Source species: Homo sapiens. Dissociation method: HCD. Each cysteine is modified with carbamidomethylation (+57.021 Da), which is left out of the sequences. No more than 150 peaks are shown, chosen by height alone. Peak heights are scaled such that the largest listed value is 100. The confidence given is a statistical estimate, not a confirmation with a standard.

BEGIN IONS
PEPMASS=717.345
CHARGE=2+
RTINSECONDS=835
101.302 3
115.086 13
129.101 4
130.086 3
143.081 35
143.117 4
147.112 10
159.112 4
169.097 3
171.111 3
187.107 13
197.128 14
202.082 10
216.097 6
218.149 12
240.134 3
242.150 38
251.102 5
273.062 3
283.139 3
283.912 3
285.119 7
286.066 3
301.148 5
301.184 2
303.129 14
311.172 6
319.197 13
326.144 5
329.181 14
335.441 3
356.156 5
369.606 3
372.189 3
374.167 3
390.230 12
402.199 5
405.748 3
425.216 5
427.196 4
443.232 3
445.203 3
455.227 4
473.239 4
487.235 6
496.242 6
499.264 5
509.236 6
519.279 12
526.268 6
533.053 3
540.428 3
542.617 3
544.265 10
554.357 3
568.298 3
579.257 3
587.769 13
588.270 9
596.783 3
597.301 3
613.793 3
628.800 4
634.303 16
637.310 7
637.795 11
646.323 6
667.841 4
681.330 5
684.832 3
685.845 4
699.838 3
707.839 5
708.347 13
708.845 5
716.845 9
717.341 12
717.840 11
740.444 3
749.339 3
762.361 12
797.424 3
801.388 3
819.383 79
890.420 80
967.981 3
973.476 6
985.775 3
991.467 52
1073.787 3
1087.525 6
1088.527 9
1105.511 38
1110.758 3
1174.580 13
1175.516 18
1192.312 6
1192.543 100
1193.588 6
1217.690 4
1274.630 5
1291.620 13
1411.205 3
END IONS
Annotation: 115.086 is a2, 129.101 is y1-H2O, 130.086 is y1-NH3, 143.081 is b2, 143.117 is internal AV-CO, 147.112 is y1, 159.112 is internal VS-CO, 169.097 is internal VS-H2O, 171.111 is internal AV, 187.107 is internal VS, 202.082 is internal SN, 216.097 is internal NT, 218.149 is y2, 242.150 is b3, 283.139 is internal VSN-H2O, 285.119 is internal SNT-H2O, 301.148 is internal VSN, 301.184 is y3-H2O, 303.129 is internal SNT, 311.172 is b4-H2O, 319.197 is y3, 329.181 is b4, 372.189 is internal AVSN, 374.167 is internal SNTA, 390.230 is y4, 402.199 is internal VSNT, 425.216 is b5-H2O, 487.235 is y10-H2O++, 496.242 is y10++, 519.279 is y5, 544.265 is b6, 587.769 is y12-H2O++, 588.270 is y12-H2O++ iso1, 597.301 is b7-H2O, 634.303 is y6, 637.310 is y13-H2O++, 637.795 is y13-NH3++, 708.347 is prec-H2O++, 708.845 is prec-H2O++ iso1, 717.341 is prec++, 717.840 is prec++ iso1, 762.361 is y7, 819.383 is y8, 890.420 is y9, 991.467 is y10, 1105.511 is y11, 1175.516 is y12-NH3, 1192.543 is y12, 1291.620 is y13
Peptide matches:
1. AAVSNTAGQDEATAK - 0.99
Chemical formula: C57H96N18O25
Theoretical neutral mass: 1432.6794 Da
Intensity explained: 77%
Protein match: Protein phosphatase 1 regulatory subunit 21 (PPP1R21, Q6ZMI0)
Location: 620-634
Organism: Homo sapiens